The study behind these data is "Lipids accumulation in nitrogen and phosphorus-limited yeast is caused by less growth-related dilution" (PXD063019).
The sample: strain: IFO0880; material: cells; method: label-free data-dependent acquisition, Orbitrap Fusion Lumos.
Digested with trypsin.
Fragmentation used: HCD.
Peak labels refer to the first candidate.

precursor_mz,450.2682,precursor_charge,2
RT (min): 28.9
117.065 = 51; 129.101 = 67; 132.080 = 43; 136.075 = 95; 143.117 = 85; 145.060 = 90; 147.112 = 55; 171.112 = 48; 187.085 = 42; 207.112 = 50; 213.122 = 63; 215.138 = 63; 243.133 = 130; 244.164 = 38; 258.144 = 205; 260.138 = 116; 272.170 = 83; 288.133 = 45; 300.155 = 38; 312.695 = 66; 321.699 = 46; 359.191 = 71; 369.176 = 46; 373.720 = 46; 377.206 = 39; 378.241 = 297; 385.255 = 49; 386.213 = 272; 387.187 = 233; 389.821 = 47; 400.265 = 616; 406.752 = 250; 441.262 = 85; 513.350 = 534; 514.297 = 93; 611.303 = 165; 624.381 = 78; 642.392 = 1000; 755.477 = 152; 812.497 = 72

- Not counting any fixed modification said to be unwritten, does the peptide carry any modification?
  No.

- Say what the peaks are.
  147.112: y1 +K, 400.265: y3 +PR, 513.350: y4 +I, 642.392: y5 +E, 321.699: y5²⁺, 755.477: y6 +L, 378.241: y6²⁺, 812.497: y7 +G, 406.752: y7²⁺, 145.060: b2 +SG, 258.144: b3 +L, 387.187: b4 +E, 129.101: y1-H2O, 624.381: y5-H2O, 312.695: y5-H2O²⁺, 369.176: b4-H2O, 117.065: a2, 359.191: a4, 441.262: prec-H2O²⁺, 143.117: int(GL-CO), 171.112: int(GL), 215.138: int(LE-CO), 243.133: int(LE), 300.155: int(GLE)

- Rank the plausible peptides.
  SGLEIPRK
Confidence: 0.99

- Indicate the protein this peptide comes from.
  Phosphatidate cytidylyltransferase (AAT19DRAFT_10156, A0A2S9ZZV6, Rhodotorula toruloides), residues 44 to 51 (other genes whose proteins hold it: 2).

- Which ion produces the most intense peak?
  mz=642.392; ion=y5; description=the last 5 residues (EIPRK), charge 1+